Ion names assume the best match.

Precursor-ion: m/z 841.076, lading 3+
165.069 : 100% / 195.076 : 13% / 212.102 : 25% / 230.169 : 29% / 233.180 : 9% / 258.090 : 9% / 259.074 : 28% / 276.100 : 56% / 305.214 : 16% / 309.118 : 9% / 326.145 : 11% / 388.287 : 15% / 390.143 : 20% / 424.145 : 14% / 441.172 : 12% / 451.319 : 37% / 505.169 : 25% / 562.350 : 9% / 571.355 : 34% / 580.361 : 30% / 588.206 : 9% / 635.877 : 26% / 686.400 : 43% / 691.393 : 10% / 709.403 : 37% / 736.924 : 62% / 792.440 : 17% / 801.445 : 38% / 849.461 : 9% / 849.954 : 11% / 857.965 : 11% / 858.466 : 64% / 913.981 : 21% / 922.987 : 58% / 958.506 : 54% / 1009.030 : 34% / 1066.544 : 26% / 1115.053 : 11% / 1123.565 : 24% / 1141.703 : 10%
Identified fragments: y1 +K[TMTpro] = 451.319 | y2 +E = 580.361 | y3 +E = 709.403 | y4 +K[TMTpro] = 1141.703 | y4^2+ = 571.355 | y5^2+ +E = 635.877 | y6^2+ +T = 686.400 | y7^2+ +T = 736.924 | y8^2+ +E = 801.445 | y9^2+ +N = 858.466 | y10^2+ +E = 922.987 | y11^2+ +A = 958.506 | y12^2+ +T = 1009.030 | y13^2+ +D = 1066.544 | y14^2+ +N = 1123.565 | b2 +M[Oxidation]Q = 276.100 | b3 +N = 390.143 | b4 +D = 505.169 | y2-H2O = 562.350 | y3-H2O = 691.393 | y8-H2O^2+ = 792.440 | y9-H2O^2+ = 849.461 | y9-NH3^2+ = 849.954 | y10-H2O^2+ = 913.981 | y14-NH3^2+ = 1115.053 | b2-CH4SO = 212.102 | b2-H2O = 258.090 | b2-NH3 = 259.074 | b3-CH4SO = 326.145 | b4-CH4SO = 441.172 | b5-H2O = 588.206 | whole tag = 305.214
Top hit: M[Oxidation]QNDTAENETTEK[TMTpro]EEK[TMTpro] (0.99)
Formula: C90[13C]14H171N23[15N]4O42S | Backbone bonds with an ion: 14 of 15 | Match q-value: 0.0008 | Species: Homo sapiens | Precursor neutral mass: 2520.206 Da | Stretches of unproven order: M1-Q2

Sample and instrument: Sample origin: Homo sapiens. Enzymatic digestion was performed using trypsin. Spectra from Orbitrap Exploris 480, fragmentation method HCD.